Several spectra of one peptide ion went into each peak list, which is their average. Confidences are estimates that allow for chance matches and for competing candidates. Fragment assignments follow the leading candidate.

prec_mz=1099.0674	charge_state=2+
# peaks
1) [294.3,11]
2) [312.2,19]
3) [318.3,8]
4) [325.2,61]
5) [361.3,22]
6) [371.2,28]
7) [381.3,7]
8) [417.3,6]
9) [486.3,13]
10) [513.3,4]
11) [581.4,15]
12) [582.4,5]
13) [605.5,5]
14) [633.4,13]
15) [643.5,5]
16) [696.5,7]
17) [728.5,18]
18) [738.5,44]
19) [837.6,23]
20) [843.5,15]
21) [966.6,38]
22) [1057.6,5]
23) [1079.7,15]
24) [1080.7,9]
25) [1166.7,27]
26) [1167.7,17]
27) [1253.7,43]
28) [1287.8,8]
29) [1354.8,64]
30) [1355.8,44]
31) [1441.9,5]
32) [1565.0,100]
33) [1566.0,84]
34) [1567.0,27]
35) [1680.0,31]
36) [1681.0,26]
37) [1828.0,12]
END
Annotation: 361.3 y3; 738.5 y6; 837.6 y7; 966.6 y8; 1079.7 y9; 1166.7 y10; 1253.7 y11; 1354.8 y12; 1565.0 y14; 1680.0 y15; 371.2 b4; 633.4 b6; 843.5 b8; 1441.9 b14-H2O; 605.5 a6; 1080.7 y9 iso1; 1167.7 y10 iso1; 1355.8 y12 iso1; 1566.0 y14 iso1; 1681.0 y15 iso1
Possible peptides:
* EAGLFDPITSSIEVTEFTIK, probability 0.99
Mods: none
Monoisotopic mass: 2196.1202 Da
Share of listed intensity explained: 74%
Order taken from the database: E1-L4, P7-I8, T15-F17, T18-K20

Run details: Sample organism: Zea mays. Note that fragmentation was by HCD. Fragment tolerance: 0.5 m/z.